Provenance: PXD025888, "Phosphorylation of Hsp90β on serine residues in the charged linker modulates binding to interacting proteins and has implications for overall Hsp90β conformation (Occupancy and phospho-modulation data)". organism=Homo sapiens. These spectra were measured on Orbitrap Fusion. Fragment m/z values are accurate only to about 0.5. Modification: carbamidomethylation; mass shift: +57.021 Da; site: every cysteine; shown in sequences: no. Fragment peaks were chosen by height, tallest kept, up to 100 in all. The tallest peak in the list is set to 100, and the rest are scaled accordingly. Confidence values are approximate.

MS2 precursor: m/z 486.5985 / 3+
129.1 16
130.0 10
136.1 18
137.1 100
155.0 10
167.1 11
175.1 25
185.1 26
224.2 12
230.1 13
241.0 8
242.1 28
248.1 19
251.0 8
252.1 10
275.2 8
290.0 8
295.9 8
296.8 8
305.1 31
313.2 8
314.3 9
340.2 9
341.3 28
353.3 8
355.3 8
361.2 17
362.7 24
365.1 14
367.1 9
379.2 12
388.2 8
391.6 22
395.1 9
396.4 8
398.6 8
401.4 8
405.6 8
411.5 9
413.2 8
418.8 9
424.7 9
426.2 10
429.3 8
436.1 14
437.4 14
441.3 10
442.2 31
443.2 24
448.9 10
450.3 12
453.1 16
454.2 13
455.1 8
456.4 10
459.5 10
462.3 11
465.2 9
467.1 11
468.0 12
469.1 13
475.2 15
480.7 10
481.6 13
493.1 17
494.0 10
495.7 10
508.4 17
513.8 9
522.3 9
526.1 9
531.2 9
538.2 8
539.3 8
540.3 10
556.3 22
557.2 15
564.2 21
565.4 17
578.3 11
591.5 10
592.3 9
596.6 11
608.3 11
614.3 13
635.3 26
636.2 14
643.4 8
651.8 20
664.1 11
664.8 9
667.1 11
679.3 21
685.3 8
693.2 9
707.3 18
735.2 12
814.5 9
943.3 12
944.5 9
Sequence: EK[Label:13C(6)15N(2)]LK[Label:13C(6)15N(2)]EEENTVGR[Label:13C(6)15N(4)]
Posterior probability: 0.99
PTMs: a heavy SILAC label on K2, a heavy SILAC label on K4 and a heavy SILAC label on R12
Chemical formula: C41[13C]18H102N10[15N]8O23
Theoretical neutral mass: 1456.7732 Da
Bond coverage: 9 of 11
From protein: Fructosamine-3-kinase (FN3K, Q9H479)
Taxon: Homo sapiens
Peak annotations:
- y1, 185.1
- y2-H2O, 224.2
- y2, 242.1
- y3, 341.3
- b3-H2O, 361.2
- b3, 379.2
- y4, 442.2
- y9^2+, 540.3
- y5, 556.3
- y6, 685.3
- y7, 814.5
- y8, 943.3
- y8 iso1, 944.5